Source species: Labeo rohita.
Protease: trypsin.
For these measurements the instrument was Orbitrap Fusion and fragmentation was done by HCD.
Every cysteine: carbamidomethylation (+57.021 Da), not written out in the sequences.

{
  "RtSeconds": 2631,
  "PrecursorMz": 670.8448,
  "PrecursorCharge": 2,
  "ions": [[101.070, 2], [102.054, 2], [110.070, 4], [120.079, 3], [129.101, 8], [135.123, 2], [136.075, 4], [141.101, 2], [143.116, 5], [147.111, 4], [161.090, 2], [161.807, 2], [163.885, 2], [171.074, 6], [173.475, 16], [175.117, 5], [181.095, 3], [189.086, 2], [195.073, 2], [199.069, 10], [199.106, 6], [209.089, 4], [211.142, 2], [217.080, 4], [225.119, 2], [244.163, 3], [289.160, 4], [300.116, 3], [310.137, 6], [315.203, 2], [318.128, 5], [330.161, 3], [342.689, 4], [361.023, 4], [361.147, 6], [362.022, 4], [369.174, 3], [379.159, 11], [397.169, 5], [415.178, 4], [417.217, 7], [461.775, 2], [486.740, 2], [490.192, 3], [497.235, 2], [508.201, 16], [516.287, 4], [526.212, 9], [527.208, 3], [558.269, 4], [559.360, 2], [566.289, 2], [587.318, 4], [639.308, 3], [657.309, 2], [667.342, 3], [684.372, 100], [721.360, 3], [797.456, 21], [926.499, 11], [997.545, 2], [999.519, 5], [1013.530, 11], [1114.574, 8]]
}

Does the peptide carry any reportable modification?
No.

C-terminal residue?
R (arginine).

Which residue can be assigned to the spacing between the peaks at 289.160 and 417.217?
The spacing comes out at 128.057. That corresponds to glutamine (Q), residue mass 128.059.

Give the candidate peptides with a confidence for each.
EPTSELPAVQNR [0.99]

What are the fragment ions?
175.117: y1; 289.160: y2; 417.217: y3; 516.287: y4; 587.318: y5; 684.372: y6; 342.689: y6^2; 797.456: y7; 926.499: y8; 1013.530: y9; 1114.574: y10; 415.178: b4; 657.309: b6; 667.342: y6-NH3; 209.089: b2-H2O; 310.137: b3-H2O; 397.169: b4-H2O; 526.212: b5-H2O; 102.054: a1; 199.106: a2; 161.090: int TS-CO; 171.074: int TS-H2O; 189.086: int TS; 199.069: int SE-H2O; 211.142: int LP; 217.080: int SE; 300.116: int TSE-H2O; 318.128: int TSE; 330.161: int SEL; 101.070: immonium Q

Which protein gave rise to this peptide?
Beta-galactosidase (H4Q32_014263, A0ABQ8LTD1), residues 519 to 530.